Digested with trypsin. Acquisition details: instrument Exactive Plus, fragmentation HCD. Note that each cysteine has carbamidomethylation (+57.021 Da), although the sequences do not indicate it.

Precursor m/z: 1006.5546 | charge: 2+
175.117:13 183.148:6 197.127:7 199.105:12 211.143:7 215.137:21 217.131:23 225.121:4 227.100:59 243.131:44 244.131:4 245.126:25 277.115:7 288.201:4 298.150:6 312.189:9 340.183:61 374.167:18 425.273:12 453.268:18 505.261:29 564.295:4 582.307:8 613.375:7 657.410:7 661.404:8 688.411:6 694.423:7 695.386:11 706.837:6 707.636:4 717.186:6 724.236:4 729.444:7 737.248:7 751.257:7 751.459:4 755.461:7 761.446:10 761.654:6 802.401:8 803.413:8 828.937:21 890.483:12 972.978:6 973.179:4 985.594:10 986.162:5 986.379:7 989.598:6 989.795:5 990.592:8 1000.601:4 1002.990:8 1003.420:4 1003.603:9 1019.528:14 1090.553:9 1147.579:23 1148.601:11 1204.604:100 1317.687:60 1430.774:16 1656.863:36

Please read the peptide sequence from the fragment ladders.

The precursor at m/z 1006.5546 with charge 2+ has a neutral mass of 2011.095 Da.

The y ions, taken from the C-terminus, build up from water plus a proton (19.018):
y1 175.117: +156.099 = R
y2 288.201: +113.084 = L/I
y ion 761.446: +473.245 = an unresolved gap
y ion 890.483: +129.037 = E
y ion 1019.528: +129.045 = E
y ion 1090.553: +71.025 = A
y ion 1147.579: +57.026 = G
y ion 1204.604: +57.025 = G
y ion 1317.687: +113.083 = L/I
y ion 1430.774: +113.087 = L/I
y ion 1656.863: +226.089 = a gap that fits E + P (order open)
Step from the last y ion to MH+: 355.24 = an unresolved gap

b ladder (N-terminus first), start = proton (1.007):
b2 243.131: +242.124 = a gap that fits E + L/I, or K + N (order open)
b4 453.268: +210.137 = a gap that fits L/I + P (order open)
b5 582.307: +129.039 = E
b6 695.386: +113.079 = L/I

From b 243.131, y 1656.863 and the neutral mass: 113.12 = L/I
From b 453.268, y 1656.863 and the neutral mass: 97.02 = P

Result: [242.124 Da]LPELLGGAEE[473.245 Da]LR, incomplete where a mass is shown. Each L may be isoleucine.

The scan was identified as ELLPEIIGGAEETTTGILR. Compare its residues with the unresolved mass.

The gap of 242.124 is EL, calculated 242.127.
The gap of 473.245 is TTTGI, calculated 473.249.
Total: 2011.084 Da calculated, 2011.095 Da from the precursor.

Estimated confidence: probable
Fragment matches: 175.117 y1 | 183.148 int LP-CO | 199.105 int PE-CO | 211.143 int LP | 215.137 a2 | 225.121 b2-H2O | 227.100 int PE | 243.131 b2 | 288.201 y2 | 340.183 int LPE | 425.273 a4 | 453.268 b4 | 564.295 b5-H2O | 582.307 b5 | 695.386 b6 | 761.446 y7 | 828.937 y16^2+ | 890.483 y8 | 1019.528 y9 | 1090.553 y10 | 1147.579 y11 | 1204.604 y12 | 1317.687 y13 | 1430.774 y14 | 1656.863 y16